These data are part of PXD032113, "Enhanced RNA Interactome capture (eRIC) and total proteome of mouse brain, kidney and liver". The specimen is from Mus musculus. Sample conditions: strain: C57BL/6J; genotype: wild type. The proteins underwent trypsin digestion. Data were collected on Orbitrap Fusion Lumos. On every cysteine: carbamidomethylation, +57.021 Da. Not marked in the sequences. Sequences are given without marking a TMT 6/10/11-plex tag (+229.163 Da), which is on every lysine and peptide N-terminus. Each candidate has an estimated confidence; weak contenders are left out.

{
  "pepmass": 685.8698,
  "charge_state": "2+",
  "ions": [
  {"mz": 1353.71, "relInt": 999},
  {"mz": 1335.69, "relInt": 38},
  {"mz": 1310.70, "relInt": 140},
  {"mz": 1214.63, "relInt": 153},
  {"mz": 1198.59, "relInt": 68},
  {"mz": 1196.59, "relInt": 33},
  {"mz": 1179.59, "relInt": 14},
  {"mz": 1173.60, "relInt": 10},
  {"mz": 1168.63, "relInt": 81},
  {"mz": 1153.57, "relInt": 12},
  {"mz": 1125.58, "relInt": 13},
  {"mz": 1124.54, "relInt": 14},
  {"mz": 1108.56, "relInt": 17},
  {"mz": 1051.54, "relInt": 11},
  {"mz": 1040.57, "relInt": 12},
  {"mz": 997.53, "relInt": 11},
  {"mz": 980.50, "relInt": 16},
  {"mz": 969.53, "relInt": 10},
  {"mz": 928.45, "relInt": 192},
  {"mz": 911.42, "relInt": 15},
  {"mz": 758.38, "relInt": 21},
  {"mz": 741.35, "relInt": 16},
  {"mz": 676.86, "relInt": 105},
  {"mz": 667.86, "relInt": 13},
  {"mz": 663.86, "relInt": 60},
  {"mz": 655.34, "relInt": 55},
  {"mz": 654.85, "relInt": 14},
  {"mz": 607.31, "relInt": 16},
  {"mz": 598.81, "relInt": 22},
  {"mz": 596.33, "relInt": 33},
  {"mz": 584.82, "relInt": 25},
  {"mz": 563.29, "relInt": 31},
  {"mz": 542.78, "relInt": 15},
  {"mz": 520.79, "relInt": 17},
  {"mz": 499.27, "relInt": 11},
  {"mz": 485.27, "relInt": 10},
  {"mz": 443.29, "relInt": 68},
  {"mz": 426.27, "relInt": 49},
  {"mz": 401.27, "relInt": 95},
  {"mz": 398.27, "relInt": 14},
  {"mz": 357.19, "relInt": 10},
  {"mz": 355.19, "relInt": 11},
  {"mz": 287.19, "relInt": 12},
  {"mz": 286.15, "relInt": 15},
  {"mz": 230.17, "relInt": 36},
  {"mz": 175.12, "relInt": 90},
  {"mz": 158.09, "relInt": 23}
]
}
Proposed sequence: GRP[Oxidation]GP[Oxidation]P[Oxidation]GTAGAR, probability 0.75
Annotated peaks: 928.45 = y10 | 676.86 = prec-H2O++ | 175.12 = y1 | 443.29 = b2 | 426.27 = b2-NH3 | 230.17 = intact tag | 596.33 = b4-NH3 | 563.29 = b10++ | 158.09 = y1-NH3 | 598.81 = b11++ | 758.38 = y8 | 1108.56 = b10-NH3 | 980.50 = b8-NH3 | 741.35 = y8-NH3 | 911.42 = y10-NH3 | 542.78 = y11++ | 286.15 = y3-NH3 | 1179.59 = b11-NH3 | 1125.58 = b10 | 287.19 = b1 | 1051.54 = b9-NH3 | 997.53 = b8 | 499.27 = b8++ | 357.19 = y4-NH3 | 969.53 = a8